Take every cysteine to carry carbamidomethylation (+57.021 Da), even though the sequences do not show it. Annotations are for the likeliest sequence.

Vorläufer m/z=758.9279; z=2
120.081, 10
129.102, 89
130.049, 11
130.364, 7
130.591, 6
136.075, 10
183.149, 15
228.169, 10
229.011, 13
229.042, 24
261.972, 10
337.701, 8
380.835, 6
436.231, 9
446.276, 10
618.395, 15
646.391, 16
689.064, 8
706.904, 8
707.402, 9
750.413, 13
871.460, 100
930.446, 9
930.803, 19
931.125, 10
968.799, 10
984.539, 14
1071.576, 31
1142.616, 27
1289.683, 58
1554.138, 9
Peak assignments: 871.460 = y8; 436.231 = y8++; 984.539 = y9 +L; 1071.576 = y10 +S; 1142.616 = y11 +A; 1289.683 = y12 +F; 228.169 = b2 +KV; 446.276 = b4 +FA; 646.391 = b6 +SL; 618.395 = a6; 750.413 = prec-NH3++; 120.081 = imm. F
Possible sequences:
* KVFASLPQVERGVS (very likely, 90%)
Modified residues: none; Precursor mass error: +0.2 ppm; Share of listed intensity explained: 53%; Bonds covered: 5 of 13; Protein: WD repeat-containing protein 1 (WDR1, O75083); Protein's organism: Homo sapiens; Order taken from the database: K1-V2, P7-S14

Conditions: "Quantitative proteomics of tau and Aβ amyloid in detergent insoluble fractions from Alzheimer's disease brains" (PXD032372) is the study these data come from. Sampled organism(s): Homo sapiens. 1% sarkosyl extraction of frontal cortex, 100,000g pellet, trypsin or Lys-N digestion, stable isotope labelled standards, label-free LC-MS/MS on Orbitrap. The sample: material: frontal cortex; clinical group: Alzheimer's disease. Cleaved with Lys-N. Note that the data were acquired on Orbitrap Eclipse with HCD fragmentation.